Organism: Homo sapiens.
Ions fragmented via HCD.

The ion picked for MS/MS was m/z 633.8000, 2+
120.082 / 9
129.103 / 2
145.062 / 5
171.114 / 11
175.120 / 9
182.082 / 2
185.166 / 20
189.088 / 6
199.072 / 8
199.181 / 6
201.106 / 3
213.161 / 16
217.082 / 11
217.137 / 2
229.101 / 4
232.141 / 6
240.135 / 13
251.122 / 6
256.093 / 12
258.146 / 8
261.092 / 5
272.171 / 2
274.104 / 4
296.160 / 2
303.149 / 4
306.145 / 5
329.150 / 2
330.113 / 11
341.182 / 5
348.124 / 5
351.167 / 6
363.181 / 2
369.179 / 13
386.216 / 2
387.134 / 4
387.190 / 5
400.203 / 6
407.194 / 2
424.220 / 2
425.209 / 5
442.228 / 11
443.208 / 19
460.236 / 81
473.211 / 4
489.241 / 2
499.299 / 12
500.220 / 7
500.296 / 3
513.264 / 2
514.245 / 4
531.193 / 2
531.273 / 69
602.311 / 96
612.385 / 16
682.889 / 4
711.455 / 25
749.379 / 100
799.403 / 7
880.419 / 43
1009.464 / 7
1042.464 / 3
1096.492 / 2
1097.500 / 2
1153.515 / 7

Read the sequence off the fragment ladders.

The precursor at m/z 633.8000 with charge 2+ has a neutral mass of 1265.585 Da.

y series (read from the C-terminus; start 19.018, water plus a proton):
y1 175.120: +156.102 = R
y2 232.141: +57.021 = G
y3 363.181: +131.040 = M
y4 460.236: +97.055 = P
y5 531.273: +71.037 = A
y6 602.311: +71.038 = A
y7 749.379: +147.068 = F
y8 880.419: +131.040 = M
y9 1009.464: +129.045 = E
y10 1096.492: +87.028 = S
y11 1153.515: +57.023 = G
The gap from the last y ion to the whole peptide (MH+) is 113.08, which corresponds to L/I

From a start of one proton (1.007), the b ions read from the N-terminal end:
b2 171.114: +170.107 = possibly A + V, or G + L/I
b3 258.146: +87.032 = S
b4 387.190: +129.044 = E

This spectrum was matched to LGSEMFAAPMGR, which has a computed mass of 1265.590 Da. The mass differences alone cannot distinguish L from I.

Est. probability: 0.90
Peak labels: F immonium (120.082), GS internal (145.062), b2 (171.114), y1 (175.120), SE-CO internal (189.088), SE-H2O internal (199.072), PM-CO internal (201.106), SE internal (217.082), PM internal (229.101), y2 (232.141), b3-H2O (240.135), GSE-H2O internal (256.093), b3 (258.146), EM internal (261.092), GSE internal (274.104), SEM-H2O internal (330.113), SEM internal (348.124), y3 (363.181), b4-H2O (369.179), b4 (387.190), y4-H2O (442.228), y4-NH3 (443.208), y4 (460.236), b5-H2O (500.220), y5-NH3 (514.245), y5 (531.273), y6 (602.311), y7 (749.379), y8 (880.419), y9 (1009.464), y10 (1096.492), y10 isotope (1097.500), y11 (1153.515)